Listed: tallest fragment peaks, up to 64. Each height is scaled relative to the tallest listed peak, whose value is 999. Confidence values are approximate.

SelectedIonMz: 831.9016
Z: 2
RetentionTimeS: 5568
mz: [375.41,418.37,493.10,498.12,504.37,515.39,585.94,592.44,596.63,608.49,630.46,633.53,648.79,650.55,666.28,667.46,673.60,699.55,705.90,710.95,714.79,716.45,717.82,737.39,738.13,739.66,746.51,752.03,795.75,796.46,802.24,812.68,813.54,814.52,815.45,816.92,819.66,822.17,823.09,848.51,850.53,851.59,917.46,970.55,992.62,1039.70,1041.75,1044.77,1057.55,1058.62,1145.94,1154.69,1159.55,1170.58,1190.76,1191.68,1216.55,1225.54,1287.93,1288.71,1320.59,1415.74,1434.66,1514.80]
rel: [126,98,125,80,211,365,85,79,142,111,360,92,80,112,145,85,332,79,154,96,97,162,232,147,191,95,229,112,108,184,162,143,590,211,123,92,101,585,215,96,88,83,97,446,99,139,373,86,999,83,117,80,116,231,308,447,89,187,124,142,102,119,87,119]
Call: SFEEISHSLEESLR (99%)
PTMs: none
Formula: C71H111N19O27
Explained intensity: 26%
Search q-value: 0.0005
Organism: Saccharomyces cerevisiae
Ions assigned:
- y3, 375.41
- y4, 504.37
- y6, 746.51
- y8, 970.55
- y9, 1057.55
- y10, 1170.58
- y10++, 585.94
- y11++, 650.55
- b4, 493.10
- b8, 917.46
- b10, 1159.55
- b11, 1288.71
- y9 iso1, 1058.62

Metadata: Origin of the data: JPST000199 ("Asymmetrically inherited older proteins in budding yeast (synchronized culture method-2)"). Sample: Saccharomyces cerevisiae. Recorded for this sample: run type: fraction series; material: daughter cells; time: one synchronized cell cycle from virgin G1 cells; fraction: 4. Protease used: trypsin. Analysis was carried out on LTQ Orbitrap. Low-resolution MS/MS; allow 0.5 m/z on fragment masses.